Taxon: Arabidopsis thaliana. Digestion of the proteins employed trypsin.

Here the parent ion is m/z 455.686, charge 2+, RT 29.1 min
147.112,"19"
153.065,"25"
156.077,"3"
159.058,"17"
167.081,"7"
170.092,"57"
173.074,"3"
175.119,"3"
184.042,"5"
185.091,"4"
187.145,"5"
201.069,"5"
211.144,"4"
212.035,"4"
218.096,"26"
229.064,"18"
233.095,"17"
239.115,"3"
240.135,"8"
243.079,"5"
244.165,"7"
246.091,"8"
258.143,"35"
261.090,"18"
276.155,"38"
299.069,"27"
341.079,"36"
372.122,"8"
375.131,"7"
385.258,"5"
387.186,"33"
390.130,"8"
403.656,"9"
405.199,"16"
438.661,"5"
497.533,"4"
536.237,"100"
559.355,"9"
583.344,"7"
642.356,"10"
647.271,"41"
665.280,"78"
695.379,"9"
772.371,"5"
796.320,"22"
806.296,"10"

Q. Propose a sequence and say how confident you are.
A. NMEMEEK
Est. probability: 99%

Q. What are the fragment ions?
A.
* 147.112 = y1+
* 218.096 = a2+
* 229.064 = b2-NH3+
* 233.095 = ME-CO internal
* 243.079 = ME-H2O internal
* 246.091 = b2+
* 258.143 = y2-H2O+
* 261.090 = ME internal
* 276.155 = y2+
* 372.122 = EME-H2O internal
* 375.131 = b3+
* 387.186 = y3-H2O+
* 390.130 = EME internal
* 405.199 = y3+
* 536.237 = y4+
* 647.271 = y5-H2O+
* 665.280 = y5+
* 796.320 = y6+

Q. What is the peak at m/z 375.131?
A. The ion b3+ gives the peak at m/z 375.131; it corresponds to the first 3 residues (NME), charge 1+.